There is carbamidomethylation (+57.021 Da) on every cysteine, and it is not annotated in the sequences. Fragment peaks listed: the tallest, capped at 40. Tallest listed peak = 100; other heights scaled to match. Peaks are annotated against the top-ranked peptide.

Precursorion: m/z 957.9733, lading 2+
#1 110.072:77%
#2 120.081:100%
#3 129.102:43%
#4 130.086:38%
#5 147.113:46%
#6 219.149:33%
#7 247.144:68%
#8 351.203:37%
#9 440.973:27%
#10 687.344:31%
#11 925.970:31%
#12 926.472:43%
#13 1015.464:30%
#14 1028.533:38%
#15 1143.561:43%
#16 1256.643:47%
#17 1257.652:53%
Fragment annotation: [(120.081, "F immonium"), (110.072, "H immonium"), (247.144, "b2"), (1257.652, "y11 iso1"), (1256.643, "y11"), (147.113, "y1"), (129.102, "y1-H2O"), (926.472, "p-CH4SO²⁺ iso1"), (1143.561, "y10"), (1028.533, "y9"), (130.086, "y1-NH3"), (351.203, "y3"), (219.149, "a2"), (925.970, "p-CH4SO²⁺")]
Ranked matches:
1. VFM[Oxidation]QHIDVLENSLGFK + a sodium ion in place of a proton (+21.982 Da) (site open): weak, 40%
Measured neutral mass: 1913.932 Da

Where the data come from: Species of origin: Rattus norvegicus. Experimental condition: method: nanoLC-MS/MS, data-dependent acquisition, label-free. Cleavage enzyme: trypsin.